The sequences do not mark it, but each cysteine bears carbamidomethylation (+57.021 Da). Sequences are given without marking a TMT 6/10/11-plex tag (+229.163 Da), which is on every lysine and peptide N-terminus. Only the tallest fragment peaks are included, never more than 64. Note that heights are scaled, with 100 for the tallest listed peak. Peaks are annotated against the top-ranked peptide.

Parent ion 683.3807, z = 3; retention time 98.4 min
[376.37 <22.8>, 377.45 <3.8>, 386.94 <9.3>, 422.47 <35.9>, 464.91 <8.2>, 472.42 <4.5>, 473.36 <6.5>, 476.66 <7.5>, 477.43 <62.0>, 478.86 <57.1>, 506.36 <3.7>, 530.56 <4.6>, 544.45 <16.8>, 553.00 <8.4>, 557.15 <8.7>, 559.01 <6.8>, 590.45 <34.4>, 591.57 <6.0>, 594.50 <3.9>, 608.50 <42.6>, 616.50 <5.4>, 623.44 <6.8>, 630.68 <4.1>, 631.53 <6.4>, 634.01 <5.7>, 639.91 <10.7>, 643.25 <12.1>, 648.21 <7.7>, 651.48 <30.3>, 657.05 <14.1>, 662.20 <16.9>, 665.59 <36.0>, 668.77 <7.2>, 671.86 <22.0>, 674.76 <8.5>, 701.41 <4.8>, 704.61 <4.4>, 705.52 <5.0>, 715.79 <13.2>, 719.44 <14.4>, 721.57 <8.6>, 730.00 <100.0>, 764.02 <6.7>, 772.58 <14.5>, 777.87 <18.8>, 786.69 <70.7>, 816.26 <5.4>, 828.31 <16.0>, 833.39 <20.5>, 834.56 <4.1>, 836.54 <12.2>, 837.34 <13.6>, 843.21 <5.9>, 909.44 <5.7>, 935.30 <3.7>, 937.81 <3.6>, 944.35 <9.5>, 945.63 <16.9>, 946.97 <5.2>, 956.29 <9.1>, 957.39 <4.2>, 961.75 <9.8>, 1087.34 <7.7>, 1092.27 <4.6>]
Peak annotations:
m/z 376.37: y1
m/z 377.45: y1 iso1
m/z 386.94: b4++
m/z 422.47: b5++
m/z 477.43: y2
m/z 478.86: b6++
m/z 506.36: b2
m/z 544.45: b7++
m/z 553.00: y12+++
m/z 590.45: y3
m/z 591.57: y3 iso1
m/z 608.50: b8++
m/z 643.25: b3
m/z 665.59: b9++
m/z 701.41: y4-H2O
m/z 719.44: y4
m/z 730.00: b10++
m/z 786.69: b11++
m/z 833.39: y5
m/z 834.56: y5 iso1
m/z 837.34: b12++
m/z 961.75: y6
Sequence: YLHEALMQNEITK, 99%
Molecular formula: C86[13C]8H152N20[15N]2O26S
Monoisotopic mass: 2047.1178 Da
Precursor mass error: +1.2 ppm
Matched intensity: 61%
Cleavages seen: 12 of 12
Measured neutral mass: 2047.120 Da

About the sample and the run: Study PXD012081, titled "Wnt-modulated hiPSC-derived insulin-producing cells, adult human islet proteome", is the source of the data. The specimen is from Homo sapiens. The sample: run type: fraction series; material: hiPSC-derived pancreatic endocrine cells and adult pancreatic islets (mixed in TMT pool); extract: basic pH reversed-phase peptide fraction. Protein digestion was performed with trypsin. Instrument: Orbitrap Fusion; fragmentation: CID. MS2 resolution: low (0.5 m/z tolerance).